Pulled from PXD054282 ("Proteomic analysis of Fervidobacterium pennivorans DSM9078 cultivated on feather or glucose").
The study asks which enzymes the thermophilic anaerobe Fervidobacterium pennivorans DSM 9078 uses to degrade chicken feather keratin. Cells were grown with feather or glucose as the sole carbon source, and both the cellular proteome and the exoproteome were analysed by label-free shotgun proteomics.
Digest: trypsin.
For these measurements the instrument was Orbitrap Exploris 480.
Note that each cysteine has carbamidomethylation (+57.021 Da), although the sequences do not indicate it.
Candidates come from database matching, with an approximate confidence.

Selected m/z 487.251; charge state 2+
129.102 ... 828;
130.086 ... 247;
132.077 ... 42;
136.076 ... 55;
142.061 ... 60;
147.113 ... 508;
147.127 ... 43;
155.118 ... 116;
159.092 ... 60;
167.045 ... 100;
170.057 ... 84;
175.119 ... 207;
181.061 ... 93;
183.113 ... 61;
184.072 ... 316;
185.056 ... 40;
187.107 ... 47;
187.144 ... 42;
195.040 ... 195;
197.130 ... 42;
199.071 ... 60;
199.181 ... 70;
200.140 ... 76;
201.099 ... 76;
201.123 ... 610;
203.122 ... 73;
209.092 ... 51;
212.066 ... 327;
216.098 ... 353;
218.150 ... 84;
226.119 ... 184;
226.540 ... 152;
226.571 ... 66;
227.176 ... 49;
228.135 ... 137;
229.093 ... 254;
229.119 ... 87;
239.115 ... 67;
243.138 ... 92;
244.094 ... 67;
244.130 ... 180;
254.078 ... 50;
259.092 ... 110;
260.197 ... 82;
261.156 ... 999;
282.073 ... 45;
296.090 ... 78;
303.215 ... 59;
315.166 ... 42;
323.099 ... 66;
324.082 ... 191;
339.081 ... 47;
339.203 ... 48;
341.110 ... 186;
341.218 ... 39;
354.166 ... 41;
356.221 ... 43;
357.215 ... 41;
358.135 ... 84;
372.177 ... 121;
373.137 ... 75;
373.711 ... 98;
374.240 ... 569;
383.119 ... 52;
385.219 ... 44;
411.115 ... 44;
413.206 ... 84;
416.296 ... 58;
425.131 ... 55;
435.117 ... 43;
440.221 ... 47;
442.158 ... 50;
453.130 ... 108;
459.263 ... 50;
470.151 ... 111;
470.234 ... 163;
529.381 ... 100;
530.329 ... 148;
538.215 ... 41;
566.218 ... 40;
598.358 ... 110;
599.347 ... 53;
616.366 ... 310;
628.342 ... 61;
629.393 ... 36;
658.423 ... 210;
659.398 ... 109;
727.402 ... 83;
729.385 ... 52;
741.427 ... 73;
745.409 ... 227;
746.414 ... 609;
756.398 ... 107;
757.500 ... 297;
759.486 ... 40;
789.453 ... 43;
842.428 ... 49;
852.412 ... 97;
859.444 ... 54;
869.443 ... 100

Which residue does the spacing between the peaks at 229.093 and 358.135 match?
The gap is 129.042, which matches glutamate (E), residue mass 129.043.

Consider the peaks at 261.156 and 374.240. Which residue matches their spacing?
Peak-to-peak difference 113.084; matches leucine or isoleucine (L/I), residue mass 113.084.

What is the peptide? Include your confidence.
NNEEIINK
Assignment confidence: 99%

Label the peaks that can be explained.
m/z 129.102: y1-H2O+
m/z 130.086: y1-NH3+
m/z 147.113: y1+
m/z 201.099: a2+
m/z 212.066: b2-NH3+
m/z 229.093: b2+
m/z 244.130: y2-NH3+
m/z 261.156: y2+
m/z 341.110: b3-NH3+
m/z 341.218: int IIN
m/z 354.166: int EEI-H2O
m/z 356.221: int EII
m/z 357.215: y3-NH3+
m/z 358.135: b3+
m/z 372.177: int EEI
m/z 373.137: int NEE
m/z 374.240: y3+
m/z 470.151: b4-NH3+
m/z 598.358: y5-H2O+
m/z 616.366: y5+
m/z 727.402: y6-H2O+
m/z 745.409: y6+
m/z 842.428: y7-NH3+
m/z 859.444: y7+
Likely interfering peptide: SQVEIIRK [z=2] - b2+ 216.098, y2+ 303.215, b3+ 315.166, y3+ 416.296, y4+ 529.381, y5+ 658.423